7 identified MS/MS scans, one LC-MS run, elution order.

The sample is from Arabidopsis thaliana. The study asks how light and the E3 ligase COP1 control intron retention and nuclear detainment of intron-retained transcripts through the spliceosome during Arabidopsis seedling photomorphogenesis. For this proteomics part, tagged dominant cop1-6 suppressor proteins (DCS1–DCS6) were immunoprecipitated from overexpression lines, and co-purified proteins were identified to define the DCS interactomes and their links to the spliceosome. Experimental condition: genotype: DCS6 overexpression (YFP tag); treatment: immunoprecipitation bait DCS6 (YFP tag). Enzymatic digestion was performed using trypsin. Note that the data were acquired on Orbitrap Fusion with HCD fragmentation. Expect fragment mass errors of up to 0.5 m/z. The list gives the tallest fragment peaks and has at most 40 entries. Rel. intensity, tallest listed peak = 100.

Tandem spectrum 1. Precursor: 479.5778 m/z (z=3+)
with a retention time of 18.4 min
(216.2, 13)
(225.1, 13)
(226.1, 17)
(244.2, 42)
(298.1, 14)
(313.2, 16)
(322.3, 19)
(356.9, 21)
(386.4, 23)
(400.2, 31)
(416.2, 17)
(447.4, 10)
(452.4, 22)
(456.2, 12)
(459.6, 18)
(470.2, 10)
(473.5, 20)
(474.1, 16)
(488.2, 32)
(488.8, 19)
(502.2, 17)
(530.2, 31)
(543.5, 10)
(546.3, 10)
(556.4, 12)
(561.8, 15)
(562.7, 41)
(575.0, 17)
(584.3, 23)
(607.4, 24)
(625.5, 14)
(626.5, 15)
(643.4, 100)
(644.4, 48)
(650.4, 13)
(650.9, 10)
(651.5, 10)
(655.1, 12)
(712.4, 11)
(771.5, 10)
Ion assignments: 226.1 (y2-H2O), 244.2 (y2), 298.1 (b3-NH3), 322.3 (y6²⁺), 386.4 (y7²⁺), 488.2 (y9²⁺), 502.2 (b5-NH3), 546.3 (y5), 561.8 (y10²⁺), 626.5 (y11²⁺), 643.4 (y6), 644.4 (y6 13C), 655.1 (y12²⁺), 771.5 (y7)
Peptide: QGEFGM(ox)KPSSKPK
Confidence: very high
Formula: C62H101N17O20S | Precursor mass error: -1.0 ppm | Share of listed intensity explained: 45%

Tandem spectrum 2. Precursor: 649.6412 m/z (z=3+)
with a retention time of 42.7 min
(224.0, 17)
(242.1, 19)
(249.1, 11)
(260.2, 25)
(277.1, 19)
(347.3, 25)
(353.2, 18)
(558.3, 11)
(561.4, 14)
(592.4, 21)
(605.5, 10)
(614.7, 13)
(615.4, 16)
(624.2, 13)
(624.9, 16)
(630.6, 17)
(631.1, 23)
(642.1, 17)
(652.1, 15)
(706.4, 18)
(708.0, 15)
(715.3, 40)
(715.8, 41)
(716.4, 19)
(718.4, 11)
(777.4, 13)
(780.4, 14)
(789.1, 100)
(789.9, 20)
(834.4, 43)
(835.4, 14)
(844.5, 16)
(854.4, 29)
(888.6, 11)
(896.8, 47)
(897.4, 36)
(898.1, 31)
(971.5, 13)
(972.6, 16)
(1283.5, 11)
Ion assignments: 224.0 (b3-H2O), 242.1 (b3), 260.2 (y2), 347.3 (y3), 353.2 (b4-H2O), 558.3 (y11²⁺), 561.4 (y5), 615.4 (y12²⁺), 706.4 (y14-H2O²⁺), 715.8 (y14²⁺), 718.4 (b7), 777.4 (y7), 789.1 (y15²⁺), 834.4 (y8), 835.4 (y8 13C), 844.5 (b17²⁺ or y16-H2O²⁺), 896.8 (y17²⁺), 971.5 (y9)
Peptide: GPSEFEANGSHGTDTLSLK
Confidence: very high
Formula: C82H127N23O32 | Precursor mass error: +0.0 ppm | Share of listed intensity explained: 52%

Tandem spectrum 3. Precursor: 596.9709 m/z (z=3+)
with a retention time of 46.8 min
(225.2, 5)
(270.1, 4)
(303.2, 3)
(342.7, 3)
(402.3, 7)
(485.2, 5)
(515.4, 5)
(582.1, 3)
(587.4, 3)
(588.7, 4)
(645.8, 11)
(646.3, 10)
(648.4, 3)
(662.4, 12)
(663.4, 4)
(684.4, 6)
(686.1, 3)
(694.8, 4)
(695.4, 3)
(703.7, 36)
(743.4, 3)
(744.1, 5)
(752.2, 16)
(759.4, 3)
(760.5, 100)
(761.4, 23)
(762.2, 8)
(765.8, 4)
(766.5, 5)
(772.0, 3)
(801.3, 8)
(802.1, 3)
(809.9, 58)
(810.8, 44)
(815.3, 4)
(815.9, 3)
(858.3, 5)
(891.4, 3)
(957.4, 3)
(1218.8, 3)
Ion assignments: 270.1 (b3), 303.2 (y2), 402.3 (y3), 515.4 (y4), 645.8 (y10²⁺), 662.4 (y5), 663.4 (y5 13C), 703.7 (y11²⁺), 744.1 (b13²⁺), 759.4 (y6-H2O), 760.5 (y12²⁺), 801.3 (y13-H2O²⁺ or y13-NH3²⁺), 809.9 (y13²⁺), 891.4 (y7)
Peptide: GLVNDNERNDFLVQR
Confidence: very high
Formula: C75H121N25O26 | Precursor mass error: -0.3 ppm | Share of listed intensity explained: 59%

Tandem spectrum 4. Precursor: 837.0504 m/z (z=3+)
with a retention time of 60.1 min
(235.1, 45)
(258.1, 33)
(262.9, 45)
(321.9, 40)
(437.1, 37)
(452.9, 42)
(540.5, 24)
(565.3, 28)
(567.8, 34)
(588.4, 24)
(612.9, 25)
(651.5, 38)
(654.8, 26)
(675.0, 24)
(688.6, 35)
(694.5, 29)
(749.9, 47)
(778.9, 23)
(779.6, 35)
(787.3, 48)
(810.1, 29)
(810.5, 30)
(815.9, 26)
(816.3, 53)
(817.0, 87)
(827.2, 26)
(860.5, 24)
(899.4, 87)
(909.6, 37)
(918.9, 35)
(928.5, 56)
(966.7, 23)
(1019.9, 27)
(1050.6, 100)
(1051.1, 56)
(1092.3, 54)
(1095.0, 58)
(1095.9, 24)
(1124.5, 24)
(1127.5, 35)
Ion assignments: 235.1 (a2), 262.9 (b2), 321.9 (y2), 437.1 (y3), 565.3 (y4), 567.8 (b10²⁺), 688.6 (y11²⁺), 749.9 (y19³⁺), 778.9 (b20³⁺), 810.1 (b7), 899.4 (y15²⁺ or b16-H2O²⁺), 928.5 (y7), 1050.6 (y18²⁺), 1095.0 (b19²⁺), 1124.5 (y19²⁺)
Peptide: DFFSDTPKPVFNGESFEKDM(ox)R
Confidence: very high
Formula: C112H161N27O37S | Precursor mass error: +1.0 ppm | Share of listed intensity explained: 44%

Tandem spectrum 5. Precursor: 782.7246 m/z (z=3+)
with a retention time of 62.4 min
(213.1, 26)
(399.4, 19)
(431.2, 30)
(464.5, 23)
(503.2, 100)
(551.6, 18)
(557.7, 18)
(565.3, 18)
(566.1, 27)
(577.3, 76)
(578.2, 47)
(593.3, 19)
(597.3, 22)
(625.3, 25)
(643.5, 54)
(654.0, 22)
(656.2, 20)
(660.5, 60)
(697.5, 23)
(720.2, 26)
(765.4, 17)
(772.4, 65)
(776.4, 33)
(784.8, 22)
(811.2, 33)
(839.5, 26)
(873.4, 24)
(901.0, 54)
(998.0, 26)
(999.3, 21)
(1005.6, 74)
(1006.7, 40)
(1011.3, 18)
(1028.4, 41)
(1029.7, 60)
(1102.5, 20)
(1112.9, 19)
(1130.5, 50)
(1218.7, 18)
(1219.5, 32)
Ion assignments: 503.2 (y9²⁺), 565.3 (b9²⁺), 577.3 (y5), 625.3 (b5-H2O), 643.5 (b5), 720.2 (b12²⁺), 772.4 (b6), 784.8 (b13-H2O²⁺ or b13-NH3²⁺), 1005.6 (y9), 1006.7 (y9 13C), 1011.3 (b8-NH3), 1028.4 (b8)
Peptide: RVEEEEQQTPDPFAIPIGYK
Confidence: high
Formula: C105H160N26O35 | Precursor mass error: -0.8 ppm | Share of listed intensity explained: 41%

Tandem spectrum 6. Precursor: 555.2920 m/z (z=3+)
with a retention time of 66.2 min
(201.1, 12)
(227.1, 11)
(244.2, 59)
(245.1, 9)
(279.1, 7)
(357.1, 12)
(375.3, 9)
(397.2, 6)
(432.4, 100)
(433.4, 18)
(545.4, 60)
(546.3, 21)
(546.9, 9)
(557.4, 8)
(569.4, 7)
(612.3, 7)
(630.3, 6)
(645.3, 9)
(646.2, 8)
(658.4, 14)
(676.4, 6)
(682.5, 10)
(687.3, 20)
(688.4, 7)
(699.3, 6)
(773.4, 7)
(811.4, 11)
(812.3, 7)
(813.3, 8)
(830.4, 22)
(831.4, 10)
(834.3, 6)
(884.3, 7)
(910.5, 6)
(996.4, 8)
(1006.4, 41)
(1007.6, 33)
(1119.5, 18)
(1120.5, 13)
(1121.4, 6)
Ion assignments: 227.1 (b2-NH3), 244.2 (b2), 357.1 (b3), 375.3 (y3), 397.2 (b4-NH3), 432.4 (y4), 433.4 (y4 13C), 545.4 (y5), 546.3 (y5 13C), 612.3 (b6-H2O), 630.3 (b6), 645.3 (b13²⁺ or y13-H2O²⁺), 658.4 (y6), 687.3 (b7), 688.4 (b7 13C), 773.4 (y7), 830.4 (y8), 831.4 (y8 13C), 834.3 (b8), 1006.4 (b10), 1007.6 (b10 13C), 1119.5 (b11), 1120.5 (b11 13C)
Peptide: KDLGSEGFGDLLGSIR
Confidence: very high
Formula: C72H118N20O25 | Precursor mass error: -2.1 ppm | Share of listed intensity explained: 79%

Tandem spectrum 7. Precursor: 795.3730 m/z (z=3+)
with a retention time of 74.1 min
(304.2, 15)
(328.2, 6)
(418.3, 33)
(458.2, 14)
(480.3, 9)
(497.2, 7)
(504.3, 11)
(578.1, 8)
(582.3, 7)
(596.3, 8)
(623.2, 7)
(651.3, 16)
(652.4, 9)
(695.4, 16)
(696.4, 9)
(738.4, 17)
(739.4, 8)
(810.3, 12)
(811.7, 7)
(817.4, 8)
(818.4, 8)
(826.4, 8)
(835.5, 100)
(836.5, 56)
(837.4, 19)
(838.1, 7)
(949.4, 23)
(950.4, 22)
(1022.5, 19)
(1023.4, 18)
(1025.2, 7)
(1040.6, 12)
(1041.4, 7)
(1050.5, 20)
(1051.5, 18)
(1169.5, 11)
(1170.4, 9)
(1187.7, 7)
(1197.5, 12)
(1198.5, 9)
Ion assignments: 304.2 (y2), 418.3 (y7²⁺), 480.3 (b5-NH3), 497.2 (b5), 504.3 (y4), 596.3 (b6), 651.3 (y5), 695.4 (b7), 696.4 (b7 13C), 738.4 (y6), 739.4 (y6 13C), 810.3 (b8), 817.4 (y7-H2O), 835.5 (y7), 836.5 (y7 13C), 949.4 (y8), 1022.5 (b10-H2O), 1040.6 (b10), 1041.4 (b10 13C), 1050.5 (y9), 1187.7 (b11), 1197.5 (y10), 1198.5 (y10 13C)
Peptide: LGPNDVVDETFFTNPSFAEER
Confidence: very high
Formula: C106H154N26O37 | Precursor mass error: +0.1 ppm | Share of listed intensity explained: 70%